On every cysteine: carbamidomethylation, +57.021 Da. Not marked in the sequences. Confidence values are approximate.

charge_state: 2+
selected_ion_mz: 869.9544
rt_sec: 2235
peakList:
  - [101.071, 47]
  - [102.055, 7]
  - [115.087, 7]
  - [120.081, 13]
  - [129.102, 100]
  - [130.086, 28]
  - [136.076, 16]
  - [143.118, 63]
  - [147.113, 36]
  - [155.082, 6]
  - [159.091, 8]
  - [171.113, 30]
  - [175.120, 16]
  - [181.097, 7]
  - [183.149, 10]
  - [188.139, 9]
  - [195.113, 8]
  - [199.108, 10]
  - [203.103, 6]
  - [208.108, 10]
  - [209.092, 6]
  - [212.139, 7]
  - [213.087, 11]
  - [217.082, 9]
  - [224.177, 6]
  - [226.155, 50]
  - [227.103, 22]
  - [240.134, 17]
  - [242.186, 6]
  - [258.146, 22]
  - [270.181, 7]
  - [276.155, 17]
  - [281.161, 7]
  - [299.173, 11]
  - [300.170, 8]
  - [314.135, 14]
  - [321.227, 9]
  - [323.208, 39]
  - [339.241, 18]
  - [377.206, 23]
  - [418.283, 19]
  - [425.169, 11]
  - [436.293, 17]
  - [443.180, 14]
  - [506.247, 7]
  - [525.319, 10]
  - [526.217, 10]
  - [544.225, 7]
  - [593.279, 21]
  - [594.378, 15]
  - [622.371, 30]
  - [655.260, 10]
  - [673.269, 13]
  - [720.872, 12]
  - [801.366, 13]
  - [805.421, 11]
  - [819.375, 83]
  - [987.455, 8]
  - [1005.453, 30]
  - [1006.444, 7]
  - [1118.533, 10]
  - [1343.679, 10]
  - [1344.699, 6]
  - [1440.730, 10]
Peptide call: GLQPPKLWPESETEK
Confidence: 99%
Runners-up: none found
Elemental formula: C79H123N19O25 | Mass error: +0.3 ppm | Intensity explained: 78% | Measured neutral mass: 1737.894 Da | Order taken from the database: G1-L2, P5-K6, P9-E10
Peaks accounted for:
* 101.071 = immonium Q
* 102.055 = immonium E
* 129.102 = y1-H2O
* 130.086 = y1-NH3
* 143.118 = a2
* 147.113 = y1
* 159.091 = immonium W
* 171.113 = b2
* 195.113 = internal PP
* 199.108 = internal PE-CO
* 209.092 = internal PE-H2O
* 217.082 = internal ES
* 226.155 = internal PK
* 227.103 = internal PE
* 242.186 = internal KL
* 258.146 = y2-H2O
* 276.155 = y2
* 281.161 = b3-H2O
* 299.173 = b3
* 300.170 = internal LW
* 314.135 = internal PES
* 323.208 = internal PPK
* 339.241 = internal PKL
* 377.206 = y3
* 436.293 = internal PPKL
* 443.180 = internal PESE
* 506.247 = y4
* 525.319 = internal PKLW
* 544.225 = internal PESET
* 593.279 = y5
* 622.371 = internal PPKLW
* 673.269 = internal PESETE
* 720.872 = y12++
* 801.366 = y7-H2O
* 819.375 = y7
* 1005.453 = y8
* 1118.533 = y9
* 1343.679 = y11
* 1344.699 = b12-H2O
* 1440.730 = y12

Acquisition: Sample conditions: run type: standard. The fragments were produced by HCD. The sample consists of synthetic peptides.